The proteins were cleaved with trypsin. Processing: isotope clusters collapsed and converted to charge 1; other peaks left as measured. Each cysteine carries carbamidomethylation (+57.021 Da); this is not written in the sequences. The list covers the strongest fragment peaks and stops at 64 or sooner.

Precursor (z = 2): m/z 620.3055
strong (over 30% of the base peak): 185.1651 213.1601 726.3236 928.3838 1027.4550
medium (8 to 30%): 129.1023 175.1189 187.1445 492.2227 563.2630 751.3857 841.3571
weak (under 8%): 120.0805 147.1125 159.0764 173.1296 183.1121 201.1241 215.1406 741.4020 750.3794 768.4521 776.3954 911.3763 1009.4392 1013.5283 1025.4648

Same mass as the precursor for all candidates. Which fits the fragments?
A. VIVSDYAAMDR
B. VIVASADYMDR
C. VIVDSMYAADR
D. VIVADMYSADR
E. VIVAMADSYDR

A, peptide VIVSDYAAMDR. Compare the matched b and y ions: 8 for A, 4 for B, 5 for C, 4 for D and 4 for E.

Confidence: 99%
Peaks accounted for: 175.12 (y1), 185.17 (a2), 213.16 (b2), 492.22 (y4), 563.26 (y5), 726.32 (y6), 841.36 (y7), 928.38 (y8), 1009.44 (y9-H2O), 1027.46 (y9)